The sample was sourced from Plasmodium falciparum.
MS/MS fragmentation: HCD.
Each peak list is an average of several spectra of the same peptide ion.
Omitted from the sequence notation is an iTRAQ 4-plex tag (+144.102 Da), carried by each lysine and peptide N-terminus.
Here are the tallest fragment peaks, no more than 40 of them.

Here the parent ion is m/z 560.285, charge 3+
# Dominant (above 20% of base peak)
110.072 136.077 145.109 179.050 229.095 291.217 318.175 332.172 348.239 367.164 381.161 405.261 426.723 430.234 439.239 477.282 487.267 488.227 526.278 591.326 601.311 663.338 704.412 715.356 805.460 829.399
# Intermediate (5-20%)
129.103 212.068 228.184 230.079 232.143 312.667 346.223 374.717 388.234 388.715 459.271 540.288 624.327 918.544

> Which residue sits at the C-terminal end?
Lysine, K.

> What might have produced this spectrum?
1. SPS(+79.97)QHITLNEGK: 0.85
2. S(+79.97)PSQHITLNEGK: 0.15

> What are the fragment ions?
110.072	H immonium
145.109	whole tag
232.143	b1
291.217	y1
332.172	b5-H3PO4^2+
348.239	y2
381.161	b5^2+
388.715	b6-H3PO4^2+
439.239	b7-H3PO4^2+
459.271	y3-H2O
477.282	y3
488.227	b7^2+
526.278	b4-H3PO4
591.326	y4
663.338	b5-H3PO4
704.412	y5
715.356	y11-H2O^2+
805.460	y6
918.544	y7